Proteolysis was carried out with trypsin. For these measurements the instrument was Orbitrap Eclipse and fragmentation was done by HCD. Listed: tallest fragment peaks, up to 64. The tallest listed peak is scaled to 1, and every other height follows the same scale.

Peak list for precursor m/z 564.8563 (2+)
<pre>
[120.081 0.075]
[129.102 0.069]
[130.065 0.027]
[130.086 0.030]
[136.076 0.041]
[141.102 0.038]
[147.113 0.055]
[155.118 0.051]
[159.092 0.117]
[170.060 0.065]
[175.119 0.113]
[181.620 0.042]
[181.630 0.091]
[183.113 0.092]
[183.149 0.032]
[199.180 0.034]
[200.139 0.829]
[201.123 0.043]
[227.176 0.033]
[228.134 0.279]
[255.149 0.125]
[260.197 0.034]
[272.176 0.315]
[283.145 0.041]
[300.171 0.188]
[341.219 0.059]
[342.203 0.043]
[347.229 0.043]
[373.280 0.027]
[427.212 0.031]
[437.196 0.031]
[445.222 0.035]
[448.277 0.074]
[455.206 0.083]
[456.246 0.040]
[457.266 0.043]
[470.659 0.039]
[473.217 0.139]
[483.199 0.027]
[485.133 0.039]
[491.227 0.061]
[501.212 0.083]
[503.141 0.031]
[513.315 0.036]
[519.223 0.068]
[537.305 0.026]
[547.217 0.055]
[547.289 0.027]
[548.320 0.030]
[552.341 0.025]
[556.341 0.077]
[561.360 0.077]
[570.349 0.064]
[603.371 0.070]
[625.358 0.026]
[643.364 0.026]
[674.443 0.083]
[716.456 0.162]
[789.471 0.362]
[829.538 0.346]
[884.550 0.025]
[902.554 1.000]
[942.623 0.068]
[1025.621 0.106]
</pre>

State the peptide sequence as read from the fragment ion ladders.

Precursor neutral mass is 1127.698 Da (m/z 564.8563, charge state 2+).

Stepping through the y ions from the C-terminus, beginning from water plus a proton (19.018):
y1 147.113: +128.095 = K
y2 260.197: +113.084 = L/I
y3 373.280: +113.083 = L/I
y5 603.371: +230.091 = a gap (could be E + T, or M + V, in either order)
y6 716.456: +113.085 = L/I
y7 829.538: +113.082 = L/I
y8 942.623: +113.085 = L/I
Taking the last y ion from MH+ leaves 186.08 = W

Sequence with mass gaps: WLLL[230.091 Da]LLK. Leu and Ile weigh the same, so both are written L.

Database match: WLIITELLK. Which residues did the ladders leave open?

230.091 Da is TE, whose residues add up to 230.090.
Whole peptide: calculated 1127.695 Da, measured 1127.698.

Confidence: very strong, 99%
Annotated peaks:
129.102	y1-H2O+
130.086	y1-NH3+
147.113	y1+
159.092	W immonium
260.197	y2+
272.176	a2+
300.171	b2+
373.280	y3+
457.266	int. IITE
556.341	prec-NH3++
603.371	y5+
716.456	y6+
829.538	y7+
942.623	y8+
Apparently also in the isolation window: NILDIITSLK/2 at m/z 565.35, with b2+ 228.134, b3+ 341.219, y3+ 347.229, y4+ 448.277, b4+ 456.246, y5+ 561.360, y6+ 674.443, y7+ 789.471, y8+ 902.554